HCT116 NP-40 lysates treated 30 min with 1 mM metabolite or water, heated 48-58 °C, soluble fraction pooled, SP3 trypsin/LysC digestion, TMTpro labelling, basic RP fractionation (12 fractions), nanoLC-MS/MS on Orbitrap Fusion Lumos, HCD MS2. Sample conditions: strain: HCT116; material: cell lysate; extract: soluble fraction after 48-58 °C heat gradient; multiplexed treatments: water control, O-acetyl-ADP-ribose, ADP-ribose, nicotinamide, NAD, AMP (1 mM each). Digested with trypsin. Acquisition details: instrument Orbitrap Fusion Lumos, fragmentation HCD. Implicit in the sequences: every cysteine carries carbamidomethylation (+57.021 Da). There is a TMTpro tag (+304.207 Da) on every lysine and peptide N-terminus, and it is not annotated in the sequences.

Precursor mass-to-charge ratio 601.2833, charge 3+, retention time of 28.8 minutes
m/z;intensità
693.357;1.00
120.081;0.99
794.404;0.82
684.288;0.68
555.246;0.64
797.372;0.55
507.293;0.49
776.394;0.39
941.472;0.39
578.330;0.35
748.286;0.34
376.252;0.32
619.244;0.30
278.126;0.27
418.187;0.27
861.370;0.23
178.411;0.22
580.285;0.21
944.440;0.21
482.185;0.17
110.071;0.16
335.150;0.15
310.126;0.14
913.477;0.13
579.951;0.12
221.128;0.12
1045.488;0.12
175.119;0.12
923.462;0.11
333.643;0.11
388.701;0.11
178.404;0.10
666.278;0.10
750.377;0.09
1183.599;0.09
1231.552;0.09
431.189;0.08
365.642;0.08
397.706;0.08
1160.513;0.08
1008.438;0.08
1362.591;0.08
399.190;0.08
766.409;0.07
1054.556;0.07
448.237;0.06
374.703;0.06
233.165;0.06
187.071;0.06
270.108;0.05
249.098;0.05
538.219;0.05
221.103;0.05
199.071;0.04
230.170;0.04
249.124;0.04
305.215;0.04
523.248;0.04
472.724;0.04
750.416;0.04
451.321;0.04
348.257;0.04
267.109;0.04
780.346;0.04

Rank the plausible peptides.
  AMADTFLEHM(ox)CR (very high, 99%)

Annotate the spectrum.
y1 175.119, y2 335.150, y3 482.185, y4 619.244, y4^2+ 310.126, y5 748.286, y6 861.370, y6^2+ 431.189, y7 1008.438, y8^2+ 555.246, b1 376.252, b2 507.293, b3 578.330, b4 693.357, b5 794.404, b6 941.472, b7 1054.556, b8 1183.599, y3-64 418.187, y4-64^2+ 278.126, y5-64 684.288, y5-18^2+ 365.642, y6-64 797.372, y6-64^2+ 399.190, y7-64 944.440, y8-64 1045.488, y8-64^2+ 523.248, y9-64 1160.513, y10-64 1231.552, y11-64 1362.591, b5-18 776.394, b6-18 923.462, a1 348.257, a5 766.409, a6 913.477, p-64^3+ 579.951, int(AD) 187.071, int(TF-28) 221.128, int(EH-18) 249.098, int(TF) 249.124, int(EH) 267.109, imm H 110.071, imm F 120.081, whole tag 305.215, p-64^3+ iso1 580.285

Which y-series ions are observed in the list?
y1, y2, y3, y4, y5, y6, y7 and y8.